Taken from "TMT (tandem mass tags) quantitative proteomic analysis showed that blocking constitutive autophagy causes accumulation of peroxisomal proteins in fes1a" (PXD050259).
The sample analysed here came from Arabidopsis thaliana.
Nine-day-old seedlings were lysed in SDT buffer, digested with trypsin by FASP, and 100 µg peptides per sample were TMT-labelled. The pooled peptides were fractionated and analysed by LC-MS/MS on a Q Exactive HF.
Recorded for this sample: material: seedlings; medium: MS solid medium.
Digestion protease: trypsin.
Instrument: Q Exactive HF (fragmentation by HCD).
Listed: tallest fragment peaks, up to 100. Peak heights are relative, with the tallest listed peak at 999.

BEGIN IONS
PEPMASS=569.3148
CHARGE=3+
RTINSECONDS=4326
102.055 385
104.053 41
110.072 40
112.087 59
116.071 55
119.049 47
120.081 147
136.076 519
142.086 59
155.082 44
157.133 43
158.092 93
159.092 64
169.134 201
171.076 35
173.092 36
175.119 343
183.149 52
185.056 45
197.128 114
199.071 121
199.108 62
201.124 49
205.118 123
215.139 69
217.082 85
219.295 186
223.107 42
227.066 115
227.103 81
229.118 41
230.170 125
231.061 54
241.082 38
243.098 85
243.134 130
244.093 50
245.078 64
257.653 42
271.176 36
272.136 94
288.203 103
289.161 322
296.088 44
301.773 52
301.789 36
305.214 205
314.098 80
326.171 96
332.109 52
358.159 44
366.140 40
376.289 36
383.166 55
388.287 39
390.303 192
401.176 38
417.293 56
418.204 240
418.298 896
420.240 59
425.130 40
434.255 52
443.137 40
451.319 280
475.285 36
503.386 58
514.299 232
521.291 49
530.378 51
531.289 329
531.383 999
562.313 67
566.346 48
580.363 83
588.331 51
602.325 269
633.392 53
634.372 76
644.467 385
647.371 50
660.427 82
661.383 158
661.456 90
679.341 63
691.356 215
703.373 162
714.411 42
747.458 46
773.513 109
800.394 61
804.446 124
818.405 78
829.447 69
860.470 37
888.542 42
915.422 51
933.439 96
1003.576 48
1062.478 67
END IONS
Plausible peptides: {"(tmtpro)-LLLEDDTAIENR": 0.99}
PTMs: a TMTpro tag on the N-terminus
Molecular formula: C67[13C]7H125N17[15N]2O26
Precursor error: +0.4 ppm
Cleavages seen: 11 of 11
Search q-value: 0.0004
Measured neutral mass: 1704.923 Da
Explained peaks:
102.055,imm. E
112.087,imm. R-NH3
155.082,internal TA-H2O
158.092,y1-NH3+
173.092,internal TA
175.119,y1+
199.071,internal DT-H2O
215.139,internal LE-CO
217.082,internal DT
227.066,internal ED-H2O
231.061,internal DD
243.134,internal LE
244.093,internal EN
245.078,internal ED
272.136,y2-NH3+
289.161,y2+
305.214,cleaved tag
314.098,internal DDT-H2O
332.109,internal DDT
358.159,internal LED
390.303,a1+
401.176,y3-NH3+
418.204,y3+
418.298,b1+
503.386,a2+
531.289,y4+
531.383,b2+
602.325,y5+
644.467,b3+
703.373,y6+
773.513,b4+
800.394,y7-H2O+
818.405,y7+
888.542,b5+
915.422,y8-H2O+
1062.478,y9+